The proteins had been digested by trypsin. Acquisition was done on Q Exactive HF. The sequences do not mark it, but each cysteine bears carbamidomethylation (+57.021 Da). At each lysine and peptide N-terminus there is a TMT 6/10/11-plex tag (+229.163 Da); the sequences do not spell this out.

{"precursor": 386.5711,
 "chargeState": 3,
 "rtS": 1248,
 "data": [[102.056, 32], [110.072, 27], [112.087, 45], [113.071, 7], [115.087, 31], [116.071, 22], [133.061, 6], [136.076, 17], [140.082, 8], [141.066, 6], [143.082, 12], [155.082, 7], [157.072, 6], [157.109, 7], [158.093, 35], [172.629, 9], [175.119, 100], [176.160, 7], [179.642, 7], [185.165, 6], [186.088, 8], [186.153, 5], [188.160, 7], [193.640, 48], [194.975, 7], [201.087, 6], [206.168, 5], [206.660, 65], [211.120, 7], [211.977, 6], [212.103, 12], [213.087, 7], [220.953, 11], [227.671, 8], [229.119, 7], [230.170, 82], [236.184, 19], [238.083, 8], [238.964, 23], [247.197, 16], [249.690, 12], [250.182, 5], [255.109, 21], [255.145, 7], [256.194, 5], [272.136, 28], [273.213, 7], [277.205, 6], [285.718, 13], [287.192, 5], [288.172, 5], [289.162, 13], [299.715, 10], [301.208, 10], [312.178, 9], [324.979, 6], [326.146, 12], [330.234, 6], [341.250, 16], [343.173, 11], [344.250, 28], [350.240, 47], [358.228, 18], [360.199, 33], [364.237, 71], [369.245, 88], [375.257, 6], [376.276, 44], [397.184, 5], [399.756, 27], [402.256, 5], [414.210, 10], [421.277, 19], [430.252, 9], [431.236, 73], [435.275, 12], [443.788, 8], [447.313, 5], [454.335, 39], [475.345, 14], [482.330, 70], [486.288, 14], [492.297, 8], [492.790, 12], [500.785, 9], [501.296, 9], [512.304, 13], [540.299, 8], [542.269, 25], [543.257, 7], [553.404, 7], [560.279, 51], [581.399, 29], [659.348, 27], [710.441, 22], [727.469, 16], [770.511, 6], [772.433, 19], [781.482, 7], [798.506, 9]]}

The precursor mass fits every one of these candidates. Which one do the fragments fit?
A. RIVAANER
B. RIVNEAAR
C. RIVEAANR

C, i.e. RIVEAANR.

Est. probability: 99%
What each peak is: y(1) (175.119); y(2) (289.162); y(3) (360.199); y(4) (431.236); y(5) (560.279); y(6) (659.348); y(7) (772.433); b(1)++ (193.640); b(2)++ (250.182); b(3)++ (299.715); b(4) (727.469); b(4)++ (364.237); b(5) (798.506); b(5)++ (399.756); b(6)++ (435.275); b(7)++ (492.297); y(1)-H2O (157.109); y(1)-NH3 (158.093); y(2)-NH3 (272.136); y(3)-NH3 (343.173); y(4)-NH3 (414.210); y(5)-H2O (542.269); y(5)-NH3 (543.257); b(2)-NH3 (482.330); b(3)-NH3 (581.399); b(4)-NH3 (710.441); b(5)-NH3 (781.482); a(5) (770.511); int AA-CO (115.087); int AA (143.082); int AN (186.088); int EA (201.087); int VE (229.119); immonium E (102.056); immonium R-NH3 (112.087); cleaved tag (230.170)